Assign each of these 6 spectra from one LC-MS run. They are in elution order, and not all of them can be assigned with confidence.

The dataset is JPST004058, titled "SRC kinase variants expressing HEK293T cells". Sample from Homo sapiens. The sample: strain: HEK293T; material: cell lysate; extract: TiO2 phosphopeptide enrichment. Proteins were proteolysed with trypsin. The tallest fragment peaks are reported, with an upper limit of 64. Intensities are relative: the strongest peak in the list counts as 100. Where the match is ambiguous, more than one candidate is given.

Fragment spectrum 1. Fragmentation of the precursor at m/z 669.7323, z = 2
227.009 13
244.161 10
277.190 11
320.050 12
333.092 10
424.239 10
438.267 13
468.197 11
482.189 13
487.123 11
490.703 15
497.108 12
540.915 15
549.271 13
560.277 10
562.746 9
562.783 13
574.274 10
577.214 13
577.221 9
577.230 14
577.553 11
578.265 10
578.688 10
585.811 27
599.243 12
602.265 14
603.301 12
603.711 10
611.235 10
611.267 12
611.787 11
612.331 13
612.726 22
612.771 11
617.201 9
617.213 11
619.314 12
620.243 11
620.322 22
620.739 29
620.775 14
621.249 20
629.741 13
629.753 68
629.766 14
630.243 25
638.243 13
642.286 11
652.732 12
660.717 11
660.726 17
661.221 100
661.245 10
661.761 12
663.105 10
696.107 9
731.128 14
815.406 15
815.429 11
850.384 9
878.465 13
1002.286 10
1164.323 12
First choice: DY(+79.97)EY(+79.97)NRYR
Probability: 65%
Other candidates: DY(+79.97)EYNRY(+79.97)R - 20%
The fragments leave the site open.
Peak annotations for the first candidate: precursor-NH3 2+ at 661.221, precursor-H3PO4 2+ at 620.739, precursor-H2O 2+ at 660.726, y6 2+ at 490.703, b4 at 731.128, y6-NH3 2+ at 482.189, b7 at 1164.323, int. EY(+79.97)N at 487.123, y7-NH3 2+ at 603.711

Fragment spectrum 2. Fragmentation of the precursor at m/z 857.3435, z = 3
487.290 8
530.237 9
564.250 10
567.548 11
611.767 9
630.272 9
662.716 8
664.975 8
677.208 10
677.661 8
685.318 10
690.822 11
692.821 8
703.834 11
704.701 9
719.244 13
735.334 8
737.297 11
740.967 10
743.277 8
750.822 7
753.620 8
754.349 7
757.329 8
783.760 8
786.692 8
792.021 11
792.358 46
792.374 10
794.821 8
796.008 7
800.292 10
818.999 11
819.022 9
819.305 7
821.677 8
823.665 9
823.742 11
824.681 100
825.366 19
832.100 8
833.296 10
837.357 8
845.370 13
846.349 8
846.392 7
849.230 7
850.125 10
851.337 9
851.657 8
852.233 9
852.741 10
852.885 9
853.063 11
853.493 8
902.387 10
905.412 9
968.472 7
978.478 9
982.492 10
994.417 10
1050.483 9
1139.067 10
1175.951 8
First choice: S(+79.97)SESS(+79.97)PNHSLHNEVADDSQLEK
Probability: 15%
Other candidates: SSES(+79.97)S(+79.97)PNHSLHNEVADDSQLEK - 10%; SSESS(+79.97)PNHS(+79.97)LHNEVADDSQLEK - 10%; SS(+79.97)ESS(+79.97)PNHSLHNEVADDSQLEK - 5%
The fragments leave the site open.
Peak annotations for the first candidate: precursor-H3PO4 3+ at 824.681, b12 2+ at 719.244, b14 2+ at 833.296, precursor-H2O 3+ at 851.337, y15-NH3 2+ at 852.885, y8 at 905.412, precursor-NH3 3+ at 851.657, b13 2+ at 783.760, y12 2+ at 692.821

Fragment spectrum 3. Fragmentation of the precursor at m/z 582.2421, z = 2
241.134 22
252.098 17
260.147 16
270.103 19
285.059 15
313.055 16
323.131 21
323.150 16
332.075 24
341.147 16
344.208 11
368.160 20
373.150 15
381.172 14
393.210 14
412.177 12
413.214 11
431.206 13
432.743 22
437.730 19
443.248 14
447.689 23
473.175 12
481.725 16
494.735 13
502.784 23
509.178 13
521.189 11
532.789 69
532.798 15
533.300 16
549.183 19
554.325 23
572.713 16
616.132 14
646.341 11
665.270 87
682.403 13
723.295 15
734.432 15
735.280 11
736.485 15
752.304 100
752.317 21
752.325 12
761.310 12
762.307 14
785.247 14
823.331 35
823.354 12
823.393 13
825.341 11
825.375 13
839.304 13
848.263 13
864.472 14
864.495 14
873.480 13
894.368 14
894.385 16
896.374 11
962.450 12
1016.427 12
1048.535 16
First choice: (-17.03)-QASAASY(+79.97)FQK
Probability: 90%
Other candidates: none in contention
Formula: C49H71N12O19P
Bonds covered: 4 of 9
Order taken from the database: Q1-S3, Y7-K10
Peak annotations: y5 at 752.304, y4 at 665.270, y6 at 823.331, y7 2+ at 447.689, b4-H2O at 323.131, b3 at 270.103, b3-H2O at 252.098, b4 at 341.147, y7 at 894.368, b5 at 412.177, y5-NH3 at 735.280

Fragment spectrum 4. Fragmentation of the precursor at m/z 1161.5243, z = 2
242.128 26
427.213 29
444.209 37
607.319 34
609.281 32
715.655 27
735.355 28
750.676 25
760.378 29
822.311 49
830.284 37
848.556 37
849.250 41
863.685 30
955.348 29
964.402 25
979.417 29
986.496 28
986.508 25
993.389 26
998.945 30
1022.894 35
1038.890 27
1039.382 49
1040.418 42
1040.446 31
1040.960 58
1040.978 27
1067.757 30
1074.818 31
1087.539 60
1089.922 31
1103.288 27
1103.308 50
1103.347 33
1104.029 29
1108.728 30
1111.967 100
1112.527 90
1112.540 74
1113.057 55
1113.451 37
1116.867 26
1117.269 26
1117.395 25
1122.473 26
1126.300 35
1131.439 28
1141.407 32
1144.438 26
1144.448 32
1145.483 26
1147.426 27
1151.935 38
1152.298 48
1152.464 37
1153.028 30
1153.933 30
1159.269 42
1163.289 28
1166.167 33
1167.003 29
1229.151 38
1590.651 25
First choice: LEPSTS(+79.97)TDQPVTPEPTSQATR
Probability: 45%
Other candidates: LEPSTST(+79.97)DQPVTPEPTSQATR - 25%; LEPST(+79.97)STDQPVTPEPTSQATR - 15%
The fragments leave the site open.
Peak annotations for the first candidate: precursor-H3PO4 2+ at 1112.540, y10 at 1087.539, b9 at 1039.382, y19 2+ at 1040.446, precursor-NH3 2+ at 1153.028, b4 at 427.213, y7 at 760.378, y9 at 986.496

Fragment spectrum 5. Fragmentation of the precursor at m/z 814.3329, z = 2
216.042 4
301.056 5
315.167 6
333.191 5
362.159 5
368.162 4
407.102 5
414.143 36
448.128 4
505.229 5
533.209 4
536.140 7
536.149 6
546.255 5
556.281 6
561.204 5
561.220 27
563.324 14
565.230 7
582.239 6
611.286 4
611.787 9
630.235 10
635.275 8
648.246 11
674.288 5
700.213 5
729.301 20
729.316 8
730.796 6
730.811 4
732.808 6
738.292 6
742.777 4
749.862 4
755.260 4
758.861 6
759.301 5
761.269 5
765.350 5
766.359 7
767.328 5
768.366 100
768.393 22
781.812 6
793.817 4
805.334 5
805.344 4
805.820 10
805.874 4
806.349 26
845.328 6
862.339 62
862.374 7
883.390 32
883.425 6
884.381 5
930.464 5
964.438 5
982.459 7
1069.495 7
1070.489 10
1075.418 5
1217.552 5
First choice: YY(+79.97)EYNHDLFQR
Probability: 80%
Other candidates: Y(+79.97)YEYNHDLFQR - 10%
The fragments leave the site open.
Peak annotations for the first candidate: y4 at 563.324, precursor-NH3 2+ at 805.820, b3 at 536.140, y10 2+ at 732.808, b2 at 407.102, precursor-H2O 2+ at 805.334, precursor-H3PO4 2+ at 765.350, imm. Y(ph) at 216.042, y9 2+ at 611.286

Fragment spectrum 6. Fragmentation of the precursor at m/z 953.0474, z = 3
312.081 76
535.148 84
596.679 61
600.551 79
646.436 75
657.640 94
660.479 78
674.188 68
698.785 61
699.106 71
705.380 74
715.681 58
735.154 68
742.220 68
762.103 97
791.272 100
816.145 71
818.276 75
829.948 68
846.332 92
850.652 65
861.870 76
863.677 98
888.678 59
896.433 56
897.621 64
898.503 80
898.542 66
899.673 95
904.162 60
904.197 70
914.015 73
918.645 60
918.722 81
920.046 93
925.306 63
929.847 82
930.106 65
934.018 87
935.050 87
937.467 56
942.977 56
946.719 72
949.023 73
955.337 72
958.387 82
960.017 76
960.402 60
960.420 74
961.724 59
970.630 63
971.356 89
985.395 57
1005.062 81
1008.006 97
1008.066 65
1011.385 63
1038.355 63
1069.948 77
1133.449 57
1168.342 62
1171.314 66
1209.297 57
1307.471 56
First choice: T(+79.97)AHNS(+79.97)EADLEESFNEHELEPSSPK
Probability: 10%
Other candidates: T(+79.97)AHNSEADLEESFNEHELEPSS(+79.97)PK - 10%; TAHNS(+79.97)EADLEES(+79.97)FNEHELEPSSPK - 10%; TAHNSEADLEESFNEHELEPS(+79.97)S(+79.97)PK - 10%
The fragments leave the site open.
Peak annotations for the first candidate: b22 2+ at 1307.471